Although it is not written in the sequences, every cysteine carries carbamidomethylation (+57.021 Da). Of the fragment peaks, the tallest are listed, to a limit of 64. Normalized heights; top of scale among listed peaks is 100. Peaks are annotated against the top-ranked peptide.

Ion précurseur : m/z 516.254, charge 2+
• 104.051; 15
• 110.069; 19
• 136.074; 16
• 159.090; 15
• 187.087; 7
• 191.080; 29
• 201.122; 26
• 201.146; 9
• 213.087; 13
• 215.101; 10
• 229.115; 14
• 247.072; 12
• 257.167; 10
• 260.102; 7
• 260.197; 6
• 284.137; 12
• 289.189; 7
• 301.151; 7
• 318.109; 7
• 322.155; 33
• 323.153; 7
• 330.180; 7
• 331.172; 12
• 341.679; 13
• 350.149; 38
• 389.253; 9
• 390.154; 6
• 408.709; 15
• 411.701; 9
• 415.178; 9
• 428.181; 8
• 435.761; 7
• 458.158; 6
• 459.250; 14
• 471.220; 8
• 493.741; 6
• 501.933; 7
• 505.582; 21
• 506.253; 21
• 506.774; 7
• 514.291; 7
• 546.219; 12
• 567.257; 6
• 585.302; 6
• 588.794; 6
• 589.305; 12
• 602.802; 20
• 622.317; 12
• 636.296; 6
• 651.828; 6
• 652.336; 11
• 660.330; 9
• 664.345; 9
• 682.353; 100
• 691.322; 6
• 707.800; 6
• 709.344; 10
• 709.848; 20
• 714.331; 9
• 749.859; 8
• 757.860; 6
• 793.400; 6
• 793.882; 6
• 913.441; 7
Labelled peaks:
136.07	immonium Y
159.09	immonium W
322.16	a2
341.68	y5++
350.15	b2
585.30	y4
682.35	y5
Best candidate: YWPFYQK - 0.70

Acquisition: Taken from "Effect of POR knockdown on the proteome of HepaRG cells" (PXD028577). The material is from Homo sapiens. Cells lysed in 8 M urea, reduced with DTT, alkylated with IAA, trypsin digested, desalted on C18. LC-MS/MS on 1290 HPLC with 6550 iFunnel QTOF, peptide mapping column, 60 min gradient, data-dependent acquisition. Sample details: strain: HepaRG; material: differentiated HepaRG cells; genotype: vector control. Proteolytic enzyme: trypsin. Instrument used: 6550 iFunnel Q-TOF LC/MS.